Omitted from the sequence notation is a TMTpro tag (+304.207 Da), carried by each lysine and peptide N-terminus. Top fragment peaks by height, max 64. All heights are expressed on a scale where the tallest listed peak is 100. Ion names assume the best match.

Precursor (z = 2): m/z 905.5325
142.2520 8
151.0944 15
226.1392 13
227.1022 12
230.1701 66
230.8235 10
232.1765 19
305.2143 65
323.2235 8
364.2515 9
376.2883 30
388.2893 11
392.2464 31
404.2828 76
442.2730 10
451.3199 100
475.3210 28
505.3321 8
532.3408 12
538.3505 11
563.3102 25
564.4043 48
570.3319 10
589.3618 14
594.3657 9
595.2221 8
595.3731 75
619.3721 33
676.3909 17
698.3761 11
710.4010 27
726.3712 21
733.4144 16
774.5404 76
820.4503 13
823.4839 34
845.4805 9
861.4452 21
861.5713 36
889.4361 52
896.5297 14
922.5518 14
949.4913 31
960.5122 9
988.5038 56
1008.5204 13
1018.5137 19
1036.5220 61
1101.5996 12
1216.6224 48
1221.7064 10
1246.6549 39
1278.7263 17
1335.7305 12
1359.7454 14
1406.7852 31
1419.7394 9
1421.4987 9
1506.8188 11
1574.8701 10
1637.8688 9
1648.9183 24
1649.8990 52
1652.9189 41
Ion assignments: 451.32 (y1), 774.54 (y4), 404.28 (b1), 305.21 (tag ion), 1036.52 (b9), 564.40 (y2), 1246.65 (b11), 861.57 (y5), 949.49 (b8), 1406.79 (y12), 376.29 (a1), 475.32 (b2), 1018.51 (b9-H2O), 676.39 (b5), 1278.73 (y10), 733.41 (b6), 1359.75 (b12), 896.53 (prec-H2O²⁺), 589.36 (b4), 820.45 (b7), 1335.73 (y11), 532.34 (b3), 1221.71 (y9)
First choice: VAGGSGSESPLLK 99%
Elemental formula: C67[13C]14H138N16[15N]4O25
Calculated mass: 1809.0493 Da
Precursor error: +0.6 ppm
Explained intensity: 47%
Backbone bonds with an ion: 11 of 12
Protein match: Phosphatidylserine synthase 2 (Ptdss2, Q9Z1X2)
Location: 8-20
Precursor neutral mass: 1809.050 Da
Residues the ladder does not order: P10-L11

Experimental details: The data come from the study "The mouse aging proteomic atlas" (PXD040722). Species: Mus musculus. Sample conditions: strain: C57BL/6J; genotype: wild type; mixed in run: ages 6, 15, 24 and 30 months. Proteins were proteolysed with trypsin. The mass spectrometer used for acquisition was Orbitrap Fusion Lumos.